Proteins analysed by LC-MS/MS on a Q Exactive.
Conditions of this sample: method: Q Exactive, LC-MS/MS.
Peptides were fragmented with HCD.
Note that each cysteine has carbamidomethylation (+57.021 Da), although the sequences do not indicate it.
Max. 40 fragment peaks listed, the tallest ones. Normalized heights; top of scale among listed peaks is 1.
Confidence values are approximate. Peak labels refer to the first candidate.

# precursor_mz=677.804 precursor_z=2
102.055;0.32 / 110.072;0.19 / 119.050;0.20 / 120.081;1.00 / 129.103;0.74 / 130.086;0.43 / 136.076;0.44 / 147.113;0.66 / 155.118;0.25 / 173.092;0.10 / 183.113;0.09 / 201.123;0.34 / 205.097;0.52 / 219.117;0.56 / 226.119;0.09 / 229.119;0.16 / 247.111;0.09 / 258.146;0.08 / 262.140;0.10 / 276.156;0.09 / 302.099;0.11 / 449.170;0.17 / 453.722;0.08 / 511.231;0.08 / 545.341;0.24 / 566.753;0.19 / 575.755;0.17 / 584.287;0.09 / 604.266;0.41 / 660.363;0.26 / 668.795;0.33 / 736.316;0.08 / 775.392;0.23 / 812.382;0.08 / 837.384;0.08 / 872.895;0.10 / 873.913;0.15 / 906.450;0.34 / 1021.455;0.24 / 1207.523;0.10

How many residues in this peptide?
A total of 11 residues.

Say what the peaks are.
147.113 is y1, 545.341 is y4, 660.363 is y5, 775.392 is y6, 453.722 is y7++, 1021.455 is y8, 511.231 is y8++, 575.755 is y9++, 1207.523 is y10, 604.266 is y10++, 205.097 is b2, 449.170 is b4, 129.103 is y1-H2O, 130.086 is y1-NH3, 566.753 is y9-H2O++, 668.795 is p-H2O++, 302.099 is int GED, 102.055 is Imm-E, 120.081 is Imm-F

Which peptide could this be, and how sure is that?
FGEDMDDERLK, probability 99%

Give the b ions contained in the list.
b2 and b4.

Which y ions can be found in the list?
y1, y4, y5, y6, y7, y8, y9 and y10.

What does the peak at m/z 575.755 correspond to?
The ion y9++ gives the peak at m/z 575.755; it corresponds to the last 9 residues (EDMDDERLK), charge 2+.

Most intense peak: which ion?
At m/z 120.081 the ion is Imm-F, which denotes the immonium ion of phenylalanine.